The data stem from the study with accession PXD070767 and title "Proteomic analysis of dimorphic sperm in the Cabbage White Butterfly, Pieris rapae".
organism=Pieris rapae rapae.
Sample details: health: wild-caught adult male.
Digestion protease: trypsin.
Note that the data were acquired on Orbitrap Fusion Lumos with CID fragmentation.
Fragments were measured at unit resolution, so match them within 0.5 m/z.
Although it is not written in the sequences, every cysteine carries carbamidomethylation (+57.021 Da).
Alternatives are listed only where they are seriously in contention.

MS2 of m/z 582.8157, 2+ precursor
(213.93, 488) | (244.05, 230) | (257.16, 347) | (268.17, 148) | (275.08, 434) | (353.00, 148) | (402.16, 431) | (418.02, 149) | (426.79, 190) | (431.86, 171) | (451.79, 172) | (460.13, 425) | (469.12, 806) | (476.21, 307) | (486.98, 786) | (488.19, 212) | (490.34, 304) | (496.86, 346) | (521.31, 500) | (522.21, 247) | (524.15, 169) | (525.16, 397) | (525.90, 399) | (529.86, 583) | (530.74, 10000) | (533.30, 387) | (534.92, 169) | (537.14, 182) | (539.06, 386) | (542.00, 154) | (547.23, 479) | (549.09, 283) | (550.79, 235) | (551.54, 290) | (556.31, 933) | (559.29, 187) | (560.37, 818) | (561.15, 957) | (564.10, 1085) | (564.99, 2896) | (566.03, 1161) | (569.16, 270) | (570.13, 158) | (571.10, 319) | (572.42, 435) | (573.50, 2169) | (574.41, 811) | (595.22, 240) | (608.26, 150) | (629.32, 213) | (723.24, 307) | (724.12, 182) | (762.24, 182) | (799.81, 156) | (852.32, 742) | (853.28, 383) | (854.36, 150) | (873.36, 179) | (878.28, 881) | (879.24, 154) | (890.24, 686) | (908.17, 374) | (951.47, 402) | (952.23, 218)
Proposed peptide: VNVEYGLDKK
Match probability: 99%
Not ruled out: none found
Modifications: none | Chemical formula: C52H85N13O17 | Monoisotopic mass: 1163.6186 Da | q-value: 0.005 | Observed mass: 1163.617 Da | Order not shown by the fragments: G6-D8
Identified fragments:
b2	213.93
y2-H2O	257.16
y2	275.08
y8++	476.21
y9++	533.30
y5	560.37
p-H2O++	573.50
y6	723.24
y6 iso1	724.12
y7	852.32
y7 iso1	853.28
b8	890.24
y8	951.47